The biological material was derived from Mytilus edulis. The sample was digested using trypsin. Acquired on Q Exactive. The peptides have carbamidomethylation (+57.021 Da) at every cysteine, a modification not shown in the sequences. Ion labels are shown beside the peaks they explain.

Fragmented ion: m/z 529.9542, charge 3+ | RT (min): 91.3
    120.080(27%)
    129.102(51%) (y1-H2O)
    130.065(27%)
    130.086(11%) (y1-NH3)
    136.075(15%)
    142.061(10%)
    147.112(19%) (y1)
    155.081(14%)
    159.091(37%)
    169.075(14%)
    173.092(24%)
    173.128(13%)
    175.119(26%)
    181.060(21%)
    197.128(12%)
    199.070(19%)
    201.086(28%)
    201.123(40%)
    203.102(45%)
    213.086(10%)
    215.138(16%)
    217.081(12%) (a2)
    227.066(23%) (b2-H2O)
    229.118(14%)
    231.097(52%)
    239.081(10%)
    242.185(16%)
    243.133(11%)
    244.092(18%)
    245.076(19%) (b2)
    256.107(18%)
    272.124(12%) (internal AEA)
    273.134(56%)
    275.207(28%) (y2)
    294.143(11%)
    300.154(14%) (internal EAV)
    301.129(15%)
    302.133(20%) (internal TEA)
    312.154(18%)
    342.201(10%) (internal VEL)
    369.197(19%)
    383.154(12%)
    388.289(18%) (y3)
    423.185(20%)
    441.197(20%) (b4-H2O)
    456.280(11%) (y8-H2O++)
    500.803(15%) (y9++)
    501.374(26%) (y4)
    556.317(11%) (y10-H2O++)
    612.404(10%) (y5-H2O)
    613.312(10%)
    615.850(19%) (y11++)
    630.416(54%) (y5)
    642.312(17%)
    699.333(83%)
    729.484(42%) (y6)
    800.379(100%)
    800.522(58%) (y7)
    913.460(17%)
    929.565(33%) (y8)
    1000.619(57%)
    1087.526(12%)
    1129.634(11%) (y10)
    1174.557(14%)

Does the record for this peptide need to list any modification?
Nope.

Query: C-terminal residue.
K, lysine.

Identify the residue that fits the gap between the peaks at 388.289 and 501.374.
The interval measures 113.085 and matches leucine or isoleucine (L/I), residue mass 113.084.

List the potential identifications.
EDITEAEAVELLKK 0.99
Apparently also in the isolation window: NWLSSSLTGLCGHR/3 at m/z 529.93, with 175.119 = y1 | 301.129 = b2 | 369.197 = y3 | 642.312 = y5 | 699.333 = y6 | 800.379 = y7 | 913.460 = y8 | 1087.526 = y10 | 1174.557 = y11